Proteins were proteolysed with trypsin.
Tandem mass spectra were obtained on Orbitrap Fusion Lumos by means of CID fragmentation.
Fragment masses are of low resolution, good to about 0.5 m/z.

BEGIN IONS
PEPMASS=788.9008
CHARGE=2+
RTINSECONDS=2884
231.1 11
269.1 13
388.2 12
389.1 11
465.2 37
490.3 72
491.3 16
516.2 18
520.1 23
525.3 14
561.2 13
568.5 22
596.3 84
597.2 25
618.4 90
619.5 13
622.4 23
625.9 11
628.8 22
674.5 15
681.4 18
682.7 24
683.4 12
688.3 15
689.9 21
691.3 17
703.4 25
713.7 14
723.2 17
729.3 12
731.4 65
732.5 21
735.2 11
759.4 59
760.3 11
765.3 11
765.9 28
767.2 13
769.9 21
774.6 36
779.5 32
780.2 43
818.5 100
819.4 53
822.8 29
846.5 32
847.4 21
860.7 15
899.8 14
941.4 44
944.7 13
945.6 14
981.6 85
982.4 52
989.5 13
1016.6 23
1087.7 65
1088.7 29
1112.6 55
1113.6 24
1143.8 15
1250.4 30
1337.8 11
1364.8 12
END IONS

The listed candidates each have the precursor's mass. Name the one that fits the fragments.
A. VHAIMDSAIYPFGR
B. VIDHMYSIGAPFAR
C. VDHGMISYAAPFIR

B; VIDHMYSIGAPFAR. Matched b and y fragment ions: 0 for A, 15 for B and 2 for C.

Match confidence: confident, 99%
Matched peaks: y4 = 490.3, y6 = 618.4, y7 = 731.4, y8 = 818.5, y9 = 981.6, y10 = 1112.6, b4 = 465.2, b5 = 596.3, b6 = 759.4, b7 = 846.5, b9 = 1016.6, b10 = 1087.7, b8-H2O = 941.4, p-H2O++ = 780.2, b5 isotope = 597.2, y6 isotope = 619.5, y7 isotope = 732.5, b6 isotope = 760.3, y8 isotope = 819.4, b7 isotope = 847.4, y9 isotope = 982.4, b10 isotope = 1088.7, y10 isotope = 1113.6